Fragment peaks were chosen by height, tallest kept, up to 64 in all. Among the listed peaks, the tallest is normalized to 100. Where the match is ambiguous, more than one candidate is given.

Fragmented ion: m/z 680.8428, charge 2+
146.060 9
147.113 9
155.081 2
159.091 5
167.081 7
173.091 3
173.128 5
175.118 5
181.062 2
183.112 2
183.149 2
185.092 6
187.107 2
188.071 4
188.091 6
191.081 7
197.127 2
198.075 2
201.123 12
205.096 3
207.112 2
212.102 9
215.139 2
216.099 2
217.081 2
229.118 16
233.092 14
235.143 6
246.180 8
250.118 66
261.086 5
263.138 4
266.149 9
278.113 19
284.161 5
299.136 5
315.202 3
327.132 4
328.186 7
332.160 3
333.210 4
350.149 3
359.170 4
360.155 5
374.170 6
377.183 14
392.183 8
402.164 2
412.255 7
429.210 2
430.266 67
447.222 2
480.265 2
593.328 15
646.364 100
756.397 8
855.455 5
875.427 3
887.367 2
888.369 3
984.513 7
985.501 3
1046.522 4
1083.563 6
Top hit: NYVEVYYPSVK
P(correct): 99%
Modified residues: none
Calculated monoisotopic mass: 1359.6711 Da
Precursor error: -0.0 ppm
Matched intensity: 62%
Backbone bonds with an ion: 9 of 10
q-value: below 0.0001
Order taken from the database: N1-Y2
Annotated peaks:
430.266,y4
250.118,a2
278.113,b2
229.118,int(VE)
593.328,y5
377.183,b3
201.123,int(VE-CO)
266.149,int(PSV-H2O)
147.113,y1
392.183,int(YVE)
756.397,y6
246.180,y2
328.186,int(VEV)
412.255,y4-H2O
984.513,y8
167.081,int(PS-H2O)
1083.563,y9
235.143,int(YV-CO)
185.092,int(PS)
374.170,int(YVE-H2O)
855.455,y7
360.155,b3-NH3
284.161,int(PSV)
299.136,int(YY-CO)
261.086,b2-NH3
333.210,y3
327.132,int(YY)
263.138,int(YV)
359.170,b3-H2O
315.202,y3-H2O
447.222,int(YPSV)
187.107,int(SV)

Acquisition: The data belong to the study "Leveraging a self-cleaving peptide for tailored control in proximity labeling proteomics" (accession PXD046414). The analysed material came from Homo sapiens. Conditions of this sample: material: cells; extract: streptavidin pull-down of biotinylated proteins. The digestion used trypsin. Instrument = Q Exactive HF. The peak lists were processed by MaxQuant, which moves fragments of known charge to their 1+ m/z.